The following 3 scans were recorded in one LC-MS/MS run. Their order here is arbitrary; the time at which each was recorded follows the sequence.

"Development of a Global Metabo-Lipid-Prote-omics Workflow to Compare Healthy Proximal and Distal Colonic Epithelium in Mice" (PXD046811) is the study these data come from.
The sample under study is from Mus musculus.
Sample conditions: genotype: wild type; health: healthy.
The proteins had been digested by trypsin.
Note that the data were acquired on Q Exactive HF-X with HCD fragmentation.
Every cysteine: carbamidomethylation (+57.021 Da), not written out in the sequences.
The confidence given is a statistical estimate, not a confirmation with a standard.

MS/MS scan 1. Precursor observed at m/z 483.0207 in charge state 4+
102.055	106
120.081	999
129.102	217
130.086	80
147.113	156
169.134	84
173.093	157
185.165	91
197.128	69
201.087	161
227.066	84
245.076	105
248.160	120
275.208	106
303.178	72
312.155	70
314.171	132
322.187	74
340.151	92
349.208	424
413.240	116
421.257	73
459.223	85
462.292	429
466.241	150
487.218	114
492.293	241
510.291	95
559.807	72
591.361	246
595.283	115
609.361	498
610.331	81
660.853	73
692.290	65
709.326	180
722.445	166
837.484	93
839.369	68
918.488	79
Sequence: AEIVPVTTTVLDDKGDKK
Chance of being right: 0.99
Other candidates: none close
Explained peaks:
609.361,b6
129.102,y1-H2O
201.087,b2
173.093,a2
147.113,y1
314.171,b3
413.240,b4
102.055,Imm-E
275.208,y2
510.291,b5
610.331,y11++
130.086,y1-NH3
918.488,y8
660.853,y12++
559.807,y10++
Looks chimeric with: AHLVAVFNEYQR (3+), giving y2 303.178, b3 322.187, b4 421.257, y3 466.241, b5 492.293, b6 591.361, y4 595.283, y5 709.326
tR = 65.8 min

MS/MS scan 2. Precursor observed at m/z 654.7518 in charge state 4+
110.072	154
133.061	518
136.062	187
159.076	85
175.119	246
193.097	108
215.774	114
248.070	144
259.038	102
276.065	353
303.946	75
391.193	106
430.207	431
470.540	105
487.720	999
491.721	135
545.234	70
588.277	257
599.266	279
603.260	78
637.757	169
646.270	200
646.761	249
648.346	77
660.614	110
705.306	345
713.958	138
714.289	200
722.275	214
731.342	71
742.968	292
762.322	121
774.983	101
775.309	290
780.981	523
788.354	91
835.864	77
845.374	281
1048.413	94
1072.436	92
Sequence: DCNSCGDHFNPDGASHGGPQDTDR
Chance of being right: 0.99
Other candidates: none close
Explained peaks:
780.981,y22+++
276.065,b2
705.306,y14++
742.968,y21+++
845.374,y8
599.266,y12++
175.119,y1
714.289,y20+++ isotope
110.072,Imm-H
248.070,a2
713.958,y20+++
491.721,y9++
762.322,y15++
660.614,y19+++
391.193,y3
470.540,y14+++
788.354,y7
159.076,internal-AS
603.260,y17+++
835.864,y16++
tR = 37.6 min

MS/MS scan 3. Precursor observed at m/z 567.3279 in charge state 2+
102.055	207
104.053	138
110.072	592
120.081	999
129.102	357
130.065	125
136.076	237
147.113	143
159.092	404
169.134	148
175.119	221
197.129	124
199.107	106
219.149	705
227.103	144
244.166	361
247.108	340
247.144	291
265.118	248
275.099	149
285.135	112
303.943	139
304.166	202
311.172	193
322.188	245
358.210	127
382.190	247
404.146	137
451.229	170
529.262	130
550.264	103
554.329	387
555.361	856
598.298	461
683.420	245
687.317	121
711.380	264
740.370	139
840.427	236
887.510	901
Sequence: VFGFQPLAVR
Chance of being right: 0.99
Other candidates: none close
Explained peaks:
120.081,Imm-F
887.510,y8
555.361,y5
219.149,a2
247.144,b2
683.420,y6
175.119,y1
304.166,b3
451.229,b4
Looks chimeric with: IMHFPTWVDLKGEDSVPDTVHHVVVPVNPK (6+), giving y1 147.113, y2 244.166, y3 358.210, b3 382.190, b4 529.262, y5 554.329
tR = 91.7 min